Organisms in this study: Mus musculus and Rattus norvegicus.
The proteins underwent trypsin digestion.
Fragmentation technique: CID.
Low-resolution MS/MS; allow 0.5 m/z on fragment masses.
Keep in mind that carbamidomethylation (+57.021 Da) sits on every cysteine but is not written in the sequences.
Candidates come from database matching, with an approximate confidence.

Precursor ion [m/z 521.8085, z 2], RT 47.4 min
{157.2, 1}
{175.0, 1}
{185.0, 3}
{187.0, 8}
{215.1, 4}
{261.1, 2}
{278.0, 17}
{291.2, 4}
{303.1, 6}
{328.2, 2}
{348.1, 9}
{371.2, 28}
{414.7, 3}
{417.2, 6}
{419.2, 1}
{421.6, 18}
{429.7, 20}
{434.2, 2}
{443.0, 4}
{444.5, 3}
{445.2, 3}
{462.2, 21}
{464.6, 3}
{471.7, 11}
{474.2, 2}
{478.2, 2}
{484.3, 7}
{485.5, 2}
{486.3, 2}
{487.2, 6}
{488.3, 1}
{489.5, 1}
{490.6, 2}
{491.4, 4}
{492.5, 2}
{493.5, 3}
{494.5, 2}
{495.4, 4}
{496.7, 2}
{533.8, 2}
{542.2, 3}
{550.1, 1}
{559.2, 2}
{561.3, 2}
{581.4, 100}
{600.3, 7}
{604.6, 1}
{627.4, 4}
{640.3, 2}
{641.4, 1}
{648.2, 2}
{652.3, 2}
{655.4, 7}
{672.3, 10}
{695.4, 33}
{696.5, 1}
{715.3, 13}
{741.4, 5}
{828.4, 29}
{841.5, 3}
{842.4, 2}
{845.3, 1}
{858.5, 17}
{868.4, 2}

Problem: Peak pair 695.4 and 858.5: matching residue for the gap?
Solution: Subtraction gives 163.1, which matches the residue mass of tyrosine (Y) (163.1).

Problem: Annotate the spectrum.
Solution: 175.0 y1 +R, 371.2 y3 +PV, 484.3 y4 +I, 581.4 y5 +P, 291.2 y5 2+, 695.4 y6 +N, 858.5 y7 +Y, 429.7 y7 2+, 486.3 y8 2+ +L, 185.0 b2 +AL, 348.1 b3 +Y, 462.2 b4 +N, 559.2 b5 +P, 672.3 b6 +I, 841.5 y7-NH3, 445.2 b4-NH3, 542.2 b5-NH3, 655.4 b6-NH3, 434.2 a4, 741.4 a7, 696.5 y6 M+1

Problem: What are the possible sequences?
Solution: ALYNPIPVR (99%)

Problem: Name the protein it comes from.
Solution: Voltage-dependent R-type calcium channel subunit alpha-1E (Cacna1e, Q61290, Mus musculus), residues 52 to 60 (shared; other genes: 4).

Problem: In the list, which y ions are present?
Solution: y1, y3, y4, y5, y6, y7 and y8.

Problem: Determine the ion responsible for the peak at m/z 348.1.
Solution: The ion at m/z 348.1 is b3, corresponding to the first 3 residues (ALY), charge 1+.

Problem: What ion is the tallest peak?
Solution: Assignment for m/z 581.4: y5, i.e. the last 5 residues (PIPVR), charge 1+.